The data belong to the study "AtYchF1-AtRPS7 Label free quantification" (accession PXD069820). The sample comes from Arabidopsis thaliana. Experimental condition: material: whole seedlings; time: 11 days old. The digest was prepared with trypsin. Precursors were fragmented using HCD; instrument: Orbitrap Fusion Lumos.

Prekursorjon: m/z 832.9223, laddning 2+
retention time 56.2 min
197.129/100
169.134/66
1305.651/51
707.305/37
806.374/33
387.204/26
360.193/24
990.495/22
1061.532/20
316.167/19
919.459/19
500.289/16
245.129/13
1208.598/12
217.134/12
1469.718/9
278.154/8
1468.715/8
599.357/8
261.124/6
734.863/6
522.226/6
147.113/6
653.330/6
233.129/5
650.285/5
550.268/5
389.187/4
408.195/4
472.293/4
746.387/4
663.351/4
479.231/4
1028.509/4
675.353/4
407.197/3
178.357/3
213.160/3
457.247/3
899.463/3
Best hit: PVYPFAAIVGQDEMK
How sure: 99%
Chemical formula: C77H117N17O22S | Calculated mass: 1663.8280 Da | Precursor error: +1.2 ppm | Explained intensity: 95% | Bonds covered: 13 of 14
Ions assigned: 197.129 is b2, 169.134 is a2, 1305.651 is y12, 707.305 is y6, 806.374 is y7, 387.204 is internal-PFAA, 360.193 is b3, 990.495 is y9, 1061.532 is y10, 316.167 is internal-PFA, 919.459 is y8, 500.289 is internal-PFAAI, 245.129 is internal-PF, 1208.598 is y11, 217.134 is internal-PF-CO, 1469.718 is y13 13C, 278.154 is y2, 1468.715 is y13, 599.357 is internal-PFAAIV, 261.124 is y2-NH3, 734.863 is y13^2, 522.226 is y4, 147.113 is y1, 653.330 is y12^2, 650.285 is y5, 389.187 is y3-H2O, 408.195 is internal-YPF, 746.387 is b7, 479.231 is internal-YPFA, 675.353 is b6, 407.197 is y3, 213.160 is internal-IV, 457.247 is b4